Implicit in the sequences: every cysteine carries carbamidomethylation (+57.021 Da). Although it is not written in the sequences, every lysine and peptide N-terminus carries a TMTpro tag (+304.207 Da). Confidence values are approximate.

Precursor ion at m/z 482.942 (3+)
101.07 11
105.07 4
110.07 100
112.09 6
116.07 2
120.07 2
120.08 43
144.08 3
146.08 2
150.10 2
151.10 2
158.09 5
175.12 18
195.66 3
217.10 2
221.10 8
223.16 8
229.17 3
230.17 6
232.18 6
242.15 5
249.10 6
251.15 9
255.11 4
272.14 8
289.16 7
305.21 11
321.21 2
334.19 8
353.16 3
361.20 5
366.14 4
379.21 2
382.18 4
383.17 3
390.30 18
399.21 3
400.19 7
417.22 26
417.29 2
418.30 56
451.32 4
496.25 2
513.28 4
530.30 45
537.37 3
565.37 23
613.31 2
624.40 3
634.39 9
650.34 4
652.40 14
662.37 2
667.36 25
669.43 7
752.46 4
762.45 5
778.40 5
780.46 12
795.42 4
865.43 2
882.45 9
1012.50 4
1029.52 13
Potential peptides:
  IFSQHLQNR: 0.99
Modifications: only the fixed ones; Matched intensity: 86%; Bonds covered: 8 of 8; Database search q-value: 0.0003; From protein: Presequence protease, mitochondrial (PITRM1, Q5JRX3); Taxon: Homo sapiens; Order taken from the database: none
Annotated peaks: 110.07 is imm H, 418.30 is b_1, 530.30 is y_4, 120.08 is imm F, 417.22 is y_3, 667.36 is y_5, 565.37 is b_2, 175.12 is y_1, 390.30 is a_1, 652.40 is b_3, 1029.52 is y_8, 780.46 is b_4, 305.21 is tag ion, 101.07 is imm Q, 882.45 is y_7, 634.39 is b_3-H2O, 251.15 is internal HL, 272.14 is y_2-NH3, 334.19 is y_5 2+, 223.16 is internal HL-CO, 289.16 is y_2, 400.19 is y_3-NH3, 112.09 is imm R-NH3, 762.45 is b_4-H2O, 778.40 is y_6-NH3, 158.09 is y_1-NH3, 242.15 is internal LQ, 650.34 is y_5-NH3, 795.42 is y_6, 752.46 is a_4, 513.28 is y_4-NH3, 1012.50 is y_8-NH3, 399.21 is y_3-H2O, 624.40 is a_3, 537.37 is a_2, 353.16 is internal SQH, 379.21 is internal QHL, 865.43 is y_7-NH3

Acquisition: The sample derives from Homo sapiens. The sample: strain: PC3; fraction: 18. Protease for the digest: trypsin. Spectra from Q Exactive, fragmentation method HCD.